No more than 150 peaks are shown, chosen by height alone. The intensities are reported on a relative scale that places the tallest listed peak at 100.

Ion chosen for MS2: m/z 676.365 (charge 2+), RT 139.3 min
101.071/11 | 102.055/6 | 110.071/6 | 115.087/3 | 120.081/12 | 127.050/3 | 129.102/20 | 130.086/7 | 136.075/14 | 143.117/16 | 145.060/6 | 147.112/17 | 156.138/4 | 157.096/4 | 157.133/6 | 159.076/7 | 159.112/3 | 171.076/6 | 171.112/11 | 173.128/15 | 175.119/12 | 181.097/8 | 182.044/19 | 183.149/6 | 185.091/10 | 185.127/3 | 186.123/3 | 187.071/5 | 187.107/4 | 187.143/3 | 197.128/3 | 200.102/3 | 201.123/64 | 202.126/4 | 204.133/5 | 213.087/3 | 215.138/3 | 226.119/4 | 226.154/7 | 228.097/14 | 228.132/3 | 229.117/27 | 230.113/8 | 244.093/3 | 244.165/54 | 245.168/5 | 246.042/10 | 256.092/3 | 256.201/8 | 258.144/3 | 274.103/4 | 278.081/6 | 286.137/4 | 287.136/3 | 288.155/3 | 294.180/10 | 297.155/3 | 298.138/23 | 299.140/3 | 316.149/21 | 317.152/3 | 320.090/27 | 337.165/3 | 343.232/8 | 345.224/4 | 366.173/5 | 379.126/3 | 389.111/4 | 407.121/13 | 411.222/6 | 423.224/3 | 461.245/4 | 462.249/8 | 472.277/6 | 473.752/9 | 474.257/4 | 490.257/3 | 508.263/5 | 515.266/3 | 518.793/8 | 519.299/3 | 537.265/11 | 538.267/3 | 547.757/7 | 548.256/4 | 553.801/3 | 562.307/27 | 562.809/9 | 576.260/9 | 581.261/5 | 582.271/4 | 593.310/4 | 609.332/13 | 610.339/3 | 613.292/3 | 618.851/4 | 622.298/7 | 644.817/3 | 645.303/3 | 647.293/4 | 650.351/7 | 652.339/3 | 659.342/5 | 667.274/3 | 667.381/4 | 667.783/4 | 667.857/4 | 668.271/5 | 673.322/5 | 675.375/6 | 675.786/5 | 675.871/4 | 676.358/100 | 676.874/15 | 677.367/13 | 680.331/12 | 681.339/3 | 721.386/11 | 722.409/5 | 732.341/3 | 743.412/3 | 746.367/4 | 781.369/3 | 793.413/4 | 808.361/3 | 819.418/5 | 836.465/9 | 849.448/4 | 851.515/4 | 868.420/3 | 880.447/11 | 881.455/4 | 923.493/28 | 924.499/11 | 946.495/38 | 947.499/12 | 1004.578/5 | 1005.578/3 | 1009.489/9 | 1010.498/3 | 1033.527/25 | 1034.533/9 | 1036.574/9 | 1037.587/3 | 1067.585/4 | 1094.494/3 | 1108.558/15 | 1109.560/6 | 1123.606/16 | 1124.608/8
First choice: DLSLSNIHEVPK
Estimated confidence: 0.99
Modifications: none
Formula: C59H98N16O20
Stretches of unproven order: N6-I7
Interpreted peaks: 147.112 is y1, 244.165 is y2, 343.232 is y3, 472.277 is y4, 609.332 is y5, 836.465 is y7, 923.493 is y8, 462.249 is y8++, 1036.574 is y9, 518.793 is y9++, 1123.606 is y10, 562.307 is y10++, 618.851 is y11++, 229.117 is b2, 316.149 is b3, 880.447 is b8, 1009.489 is b9, 1108.558 is b10, 129.102 is y1-H2O, 130.086 is y1-NH3, 226.154 is y2-H2O, 298.138 is b3-H2O, 411.222 is b4-H2O, 201.123 is a2, 288.155 is a3, 676.358 is p++, 197.128 is internal VP, 228.132 is internal NI, 366.173 is internal HEV, 102.055 is imm. E, 110.071 is imm. H, 202.126 is a2 13C, 245.168 is y2 13C, 299.140 is b3-H2O 13C, 317.152 is b3 13C, 519.299 is y9++ 13C, 562.809 is y10++ 13C, 610.339 is y5 13C, 881.455 is b8 13C, 924.499 is y8 13C, 1010.498 is b9 13C, 1109.560 is b10 13C, 1124.608 is y10 13C

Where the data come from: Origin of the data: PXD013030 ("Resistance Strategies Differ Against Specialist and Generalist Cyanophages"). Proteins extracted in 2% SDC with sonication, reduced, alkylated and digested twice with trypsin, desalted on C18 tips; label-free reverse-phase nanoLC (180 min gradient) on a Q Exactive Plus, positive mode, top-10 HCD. The sample: organism: Synechococcus; treatment: cyanophage infection. The protease used was trypsin. The fragments were produced by HCD.